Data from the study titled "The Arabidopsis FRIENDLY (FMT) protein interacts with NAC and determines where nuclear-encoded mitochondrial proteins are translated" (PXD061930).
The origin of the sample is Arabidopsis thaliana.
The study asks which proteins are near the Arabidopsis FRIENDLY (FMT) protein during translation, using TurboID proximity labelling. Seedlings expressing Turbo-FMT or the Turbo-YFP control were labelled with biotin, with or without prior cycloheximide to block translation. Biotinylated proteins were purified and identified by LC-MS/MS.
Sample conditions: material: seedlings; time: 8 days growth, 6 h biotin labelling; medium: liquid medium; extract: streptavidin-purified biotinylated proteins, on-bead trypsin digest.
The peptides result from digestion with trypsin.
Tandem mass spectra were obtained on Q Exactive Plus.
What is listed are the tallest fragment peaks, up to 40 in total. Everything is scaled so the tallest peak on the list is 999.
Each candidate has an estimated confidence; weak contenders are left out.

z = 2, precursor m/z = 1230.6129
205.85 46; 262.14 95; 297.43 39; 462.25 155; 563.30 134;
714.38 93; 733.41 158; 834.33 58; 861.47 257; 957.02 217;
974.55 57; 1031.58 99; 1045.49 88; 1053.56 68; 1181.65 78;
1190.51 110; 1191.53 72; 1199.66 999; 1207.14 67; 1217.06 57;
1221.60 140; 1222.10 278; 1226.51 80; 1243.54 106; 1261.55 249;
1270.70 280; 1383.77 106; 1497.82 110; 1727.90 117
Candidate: ESSEN[+0.9840]GKTENLAPAGLGAGLTSLDK
Probability correct: 95%
Chemical formula: C102H170N28O42
Theoretical neutral mass: 2459.2027 Da
Mass error: +3.5 ppm
Share of listed intensity explained: 86%
Bond coverage: 14 of 24
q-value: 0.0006
Measured neutral mass: 2459.211 Da
Stretches of unproven order: E1-N5, G6-K7, P13-A14, G17-A18, G19-L20, S22-L23, D24-K25
Matched peaks:
y(2) +DK	262.14
y(4) +SL	462.25
y(5) +T	563.30
y(7) +GL	733.41
y(9) +GA	861.47
y(10) +L	974.55
y(11) +G	1031.58
y(13) +PA	1199.66
y(14) +A	1270.70
y(15) +L	1383.77
y(16) +N	1497.82
y(18) +TE	1727.90
y(20)^2+ +GK	957.02
b(8)	834.33
b(11) +ENL	1190.51
b(12) +A	1261.55
y(13)-H2O	1181.65
b(12)-H2O	1243.54
prec-H2O^2+	1221.60
prec-NH3^2+	1222.10